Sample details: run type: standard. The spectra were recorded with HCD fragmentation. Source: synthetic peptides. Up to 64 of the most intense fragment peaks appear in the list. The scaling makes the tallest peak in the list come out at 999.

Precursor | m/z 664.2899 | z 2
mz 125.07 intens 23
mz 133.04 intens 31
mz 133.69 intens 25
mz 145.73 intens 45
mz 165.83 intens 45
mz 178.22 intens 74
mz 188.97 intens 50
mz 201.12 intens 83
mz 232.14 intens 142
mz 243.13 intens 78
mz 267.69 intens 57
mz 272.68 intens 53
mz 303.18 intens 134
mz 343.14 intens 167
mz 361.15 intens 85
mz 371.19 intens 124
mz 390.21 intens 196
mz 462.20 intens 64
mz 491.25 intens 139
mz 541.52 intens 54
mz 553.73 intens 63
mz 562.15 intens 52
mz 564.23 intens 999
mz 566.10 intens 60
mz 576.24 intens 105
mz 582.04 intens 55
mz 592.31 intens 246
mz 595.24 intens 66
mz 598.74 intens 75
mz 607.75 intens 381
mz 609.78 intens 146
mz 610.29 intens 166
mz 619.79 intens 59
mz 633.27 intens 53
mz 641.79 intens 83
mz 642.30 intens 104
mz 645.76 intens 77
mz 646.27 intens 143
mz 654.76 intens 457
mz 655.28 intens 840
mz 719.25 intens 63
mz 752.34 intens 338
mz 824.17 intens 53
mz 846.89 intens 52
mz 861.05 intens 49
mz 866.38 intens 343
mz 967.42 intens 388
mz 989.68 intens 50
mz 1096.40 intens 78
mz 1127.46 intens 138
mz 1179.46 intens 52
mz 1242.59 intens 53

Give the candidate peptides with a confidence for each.
1. LSC[Carbamidomethyl]TNC[Carbamidomethyl]TTSAGR (99%)

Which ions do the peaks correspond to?
133.04 immonium C(cam)
201.12 b2
232.14 y2
303.18 y3
343.14 b3-H2O
361.15 b3
390.21 y4
462.20 b4
491.25 y5
564.23 y10 2+
576.24 b5
592.31 y6
598.74 y11-H2O 2+
607.75 y11 2+
655.28 precursor-H2O 2+
719.25 b6-NH3
752.34 y7
866.38 y8
967.42 y9
1127.46 y10

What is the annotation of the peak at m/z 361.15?
The ion b3 gives the peak at m/z 361.15; it corresponds to the first 3 residues (LSC), charge 1+.

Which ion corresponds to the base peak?
The identity of the m/z 564.23 peak is y10 2+: the last 10 residues (CTNCTTSAGR), charge 2+.

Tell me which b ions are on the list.
b2, b3, b4 and b5.